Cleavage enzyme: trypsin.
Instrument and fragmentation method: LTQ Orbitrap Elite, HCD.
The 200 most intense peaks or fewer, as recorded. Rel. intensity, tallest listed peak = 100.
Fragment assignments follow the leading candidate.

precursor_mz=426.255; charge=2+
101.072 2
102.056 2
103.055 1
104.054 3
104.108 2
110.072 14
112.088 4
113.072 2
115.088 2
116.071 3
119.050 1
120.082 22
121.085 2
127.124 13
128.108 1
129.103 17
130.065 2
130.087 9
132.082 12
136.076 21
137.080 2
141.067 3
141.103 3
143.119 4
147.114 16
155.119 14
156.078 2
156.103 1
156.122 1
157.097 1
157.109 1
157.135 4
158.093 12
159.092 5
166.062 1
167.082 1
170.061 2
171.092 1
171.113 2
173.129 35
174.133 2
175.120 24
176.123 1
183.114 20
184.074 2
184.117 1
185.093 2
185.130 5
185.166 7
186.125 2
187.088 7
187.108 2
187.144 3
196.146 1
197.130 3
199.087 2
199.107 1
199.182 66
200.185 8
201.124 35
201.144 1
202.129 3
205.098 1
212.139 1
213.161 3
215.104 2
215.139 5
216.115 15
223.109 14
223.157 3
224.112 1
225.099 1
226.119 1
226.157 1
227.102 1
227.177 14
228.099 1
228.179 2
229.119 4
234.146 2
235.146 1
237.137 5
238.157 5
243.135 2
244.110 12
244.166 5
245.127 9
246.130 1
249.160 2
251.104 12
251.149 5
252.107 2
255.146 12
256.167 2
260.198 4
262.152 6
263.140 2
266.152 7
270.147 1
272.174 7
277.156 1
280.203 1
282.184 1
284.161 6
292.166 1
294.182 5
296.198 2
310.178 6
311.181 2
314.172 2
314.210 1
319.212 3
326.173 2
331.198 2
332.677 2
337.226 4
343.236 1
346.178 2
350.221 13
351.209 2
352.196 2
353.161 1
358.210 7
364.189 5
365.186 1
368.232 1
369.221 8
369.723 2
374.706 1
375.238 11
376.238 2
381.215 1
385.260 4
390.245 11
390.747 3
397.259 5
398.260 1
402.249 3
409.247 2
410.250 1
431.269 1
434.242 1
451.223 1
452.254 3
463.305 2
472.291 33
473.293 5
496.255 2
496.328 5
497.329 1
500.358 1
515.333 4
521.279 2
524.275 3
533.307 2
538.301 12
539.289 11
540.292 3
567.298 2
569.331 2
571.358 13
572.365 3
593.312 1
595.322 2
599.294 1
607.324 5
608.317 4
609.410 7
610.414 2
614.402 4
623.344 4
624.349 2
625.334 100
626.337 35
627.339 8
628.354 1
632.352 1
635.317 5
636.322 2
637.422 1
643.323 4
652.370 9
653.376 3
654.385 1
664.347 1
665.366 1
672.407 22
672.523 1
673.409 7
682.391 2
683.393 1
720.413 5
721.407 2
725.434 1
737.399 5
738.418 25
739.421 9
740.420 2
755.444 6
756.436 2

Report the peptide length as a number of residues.
Length: 7 residues.

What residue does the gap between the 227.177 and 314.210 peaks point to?
A difference of 87.033 is observed; it matches serine (S), residue mass 87.032.

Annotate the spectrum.
  175.120 y1 +R
  262.152 y2 +S
  375.238 y3 +L
  538.301 y4 +Y
  625.334 y5 +S
  738.418 y6 +L
  227.177 b2 +LL
  314.210 b3 +S
  157.109 y1-H2O
  158.093 y1-NH3
  245.127 y2-NH3
  358.210 y3-NH3
  521.279 y4-NH3
  607.324 y5-H2O
  720.413 y6-H2O
  296.198 b3-H2O
  199.182 a2
  346.178 int(LSY-H2O)
  364.189 int(LSY)
  451.223 int(SYLS)
  112.088 Imm-R-NH3
  136.076 Imm-Y
  137.080 Imm-Y+i
  176.123 y1+i
  200.185 a2+i
  228.179 b2+i
  246.130 y2-NH3+i
  376.238 y3+i
  626.337 y5+i
  627.339 y5+2i
  739.421 y6+i
  740.420 y6+2i

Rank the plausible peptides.
LLSYLSR
Match probability: 99%
Next best: nothing close

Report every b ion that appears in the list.
b2 and b3.

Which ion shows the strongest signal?
m/z 625.334: y5, the last 5 residues (SYLSR), charge 1+.

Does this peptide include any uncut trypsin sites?
None present.